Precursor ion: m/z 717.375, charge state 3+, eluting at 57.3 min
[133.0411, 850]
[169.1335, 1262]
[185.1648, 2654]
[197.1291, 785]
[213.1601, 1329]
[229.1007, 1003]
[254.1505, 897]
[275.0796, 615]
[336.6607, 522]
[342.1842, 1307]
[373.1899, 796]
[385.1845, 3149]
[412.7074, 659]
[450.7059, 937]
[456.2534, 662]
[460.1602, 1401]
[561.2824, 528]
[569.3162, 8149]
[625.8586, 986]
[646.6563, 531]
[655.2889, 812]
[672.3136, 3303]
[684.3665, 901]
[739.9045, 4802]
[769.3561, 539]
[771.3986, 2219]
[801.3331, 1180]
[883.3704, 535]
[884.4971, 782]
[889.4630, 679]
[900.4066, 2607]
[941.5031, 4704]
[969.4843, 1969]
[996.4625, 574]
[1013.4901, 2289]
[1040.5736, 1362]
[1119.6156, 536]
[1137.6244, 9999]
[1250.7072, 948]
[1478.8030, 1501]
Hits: {"VLC[Carbamidomethyl]NGQPMLPVGLSDIAHTK": "high"}
Intensity explained: 88%; Bonds covered: 10 of 19; Precursor neutral mass: 2149.103 Da
Identified fragments:
[133.0411, 850] [C(cam) immonium]
[169.1335, 1262] [int. PV-CO]
[185.1648, 2654] [a2]
[197.1291, 785] [int. PV]
[213.1601, 1329] [b2]
[229.1007, 1003] [int. PM]
[254.1505, 897] [int. PVG]
[275.0796, 615] [int. C[Carbamidomethyl]N]
[336.6607, 522] [?]
[342.1842, 1307] [int. PML]
[373.1899, 796] [b3]
[385.1845, 3149] [?]
[412.7074, 659] [?]
[450.7059, 937] [?]
[456.2534, 662] [y4]
[460.1602, 1401] [int. C[Carbamidomethyl]NGQ]
[561.2824, 528] [?]
[569.3162, 8149] [y11 2+]
[625.8586, 986] [y12 2+]
[646.6563, 531] [y18 3+]
[655.2889, 812] [b6-NH3]
[672.3136, 3303] [b6]
[684.3665, 901] [y6]
[739.9045, 4802] [y14 2+]
[769.3561, 539] [?]
[771.3986, 2219] [y7]
[801.3331, 1180] [?]
[883.3704, 535] [?]
[884.4971, 782] [?]
[889.4630, 679] [y17 2+]
[900.4066, 2607] [b8]
[941.5031, 4704] [y9]
[969.4843, 1969] [y18 2+]
[996.4625, 574] [b9-NH3]
[1013.4901, 2289] [b9]
[1040.5736, 1362] [y10]
[1119.6156, 536] [y11-H2O]
[1137.6244, 9999] [y11]
[1250.7072, 948] [y12]
[1478.8030, 1501] [y14]

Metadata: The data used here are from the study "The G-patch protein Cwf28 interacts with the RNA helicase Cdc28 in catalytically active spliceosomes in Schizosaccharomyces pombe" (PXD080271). This one is from Schizosaccharomyces pombe. The sample: strain: h- cwf28-TAP::KanMX4; genotype: Cwf28 C-terminally TAP-tagged; material: tandem affinity purification eluate from cells; treatment: bait: Cwf28-TAP; medium: YE + 5S, 32 °C; extract: tandem affinity purification, tryptic digest. The sample was digested using trypsin. Precursors were fragmented using HCD; instrument: LTQ Orbitrap Elite.